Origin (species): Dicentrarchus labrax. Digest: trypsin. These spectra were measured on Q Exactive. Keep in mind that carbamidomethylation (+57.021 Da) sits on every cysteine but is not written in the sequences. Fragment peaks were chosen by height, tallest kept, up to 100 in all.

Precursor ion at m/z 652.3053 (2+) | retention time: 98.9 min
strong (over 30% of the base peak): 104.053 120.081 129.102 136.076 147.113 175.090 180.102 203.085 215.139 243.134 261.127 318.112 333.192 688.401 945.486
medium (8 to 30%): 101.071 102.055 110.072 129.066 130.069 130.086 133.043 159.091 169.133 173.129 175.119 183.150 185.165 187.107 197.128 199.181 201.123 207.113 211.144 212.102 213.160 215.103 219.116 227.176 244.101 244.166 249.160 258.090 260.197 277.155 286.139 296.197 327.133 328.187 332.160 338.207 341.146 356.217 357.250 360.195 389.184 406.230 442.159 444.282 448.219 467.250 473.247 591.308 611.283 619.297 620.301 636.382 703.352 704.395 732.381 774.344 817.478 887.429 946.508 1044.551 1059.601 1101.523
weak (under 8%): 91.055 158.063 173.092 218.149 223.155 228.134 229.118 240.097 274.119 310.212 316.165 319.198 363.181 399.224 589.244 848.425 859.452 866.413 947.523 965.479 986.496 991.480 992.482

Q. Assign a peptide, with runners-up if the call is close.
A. MADVIYYN(+0.98)WK (prob. 0.99)

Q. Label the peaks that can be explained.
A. imm. M at 104.05, b3 at 318.11, a2 at 175.09, y2 at 333.19, imm. Y at 136.08, y1 at 147.11, b2 at 203.09, y1-H2O at 129.10, y3 at 448.22, y5 at 774.34, imm. W at 159.09, y6 at 887.43, y1-NH3 at 130.09, y4 at 611.28, internal YYN(+0.98) at 442.16, y8 at 1101.52, internal DVI at 328.19, internal ADV at 286.14, internal ADVI at 399.22, y2-NH3 at 316.17, y7 at 986.50

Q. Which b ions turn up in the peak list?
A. b2 and b3.